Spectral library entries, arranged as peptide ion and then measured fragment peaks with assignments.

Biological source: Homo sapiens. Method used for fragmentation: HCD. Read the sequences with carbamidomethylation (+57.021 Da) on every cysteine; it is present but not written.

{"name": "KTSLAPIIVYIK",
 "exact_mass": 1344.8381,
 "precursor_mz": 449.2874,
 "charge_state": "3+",
 "peak_list": [[501.304, 999, "b5"], [635.414, 795, "y5"], [522.331, 487, "y4"], [423.260, 438, "y3"], [711.440, 391, "b7"], [183.149, 295, "internal PI-CO"], [260.197, 291, "y2"], [376.222, 242, "internal IVY"], [147.113, 232, "y1"], [129.102, 230, "y1-H2O"], [598.356, 214, "b6"], [748.498, 200, "y6"], [483.293, 178, "b5-H2O"], [136.076, 167, "Y immonium"], [845.552, 161, "y7"], [211.144, 156, "internal PI"], [263.139, 153, "internal VY"], [213.160, 146, "internal IV"], [430.265, 145, "b4"], [423.781, 145], [249.160, 129], [473.313, 126], [363.024, 115], [130.087, 105, "y1-NH3"], [155.118, 104], [120.081, 99], [362.026, 96], [361.027, 87], [235.145, 75, "internal VY-CO"], [324.229, 73, "internal PII"], [299.682, 70, "b6^2"], [185.165, 67, "internal IV-CO"], [824.528, 62, "b8"], [402.274, 54, "a4"], [484.289, 37], [489.309, 37, "internal IIVY"], [133.086, 36], [326.244, 35, "internal IIV"], [230.150, 34, "b2"], [683.450, 32, "a7"]]}
Match probability: 0.99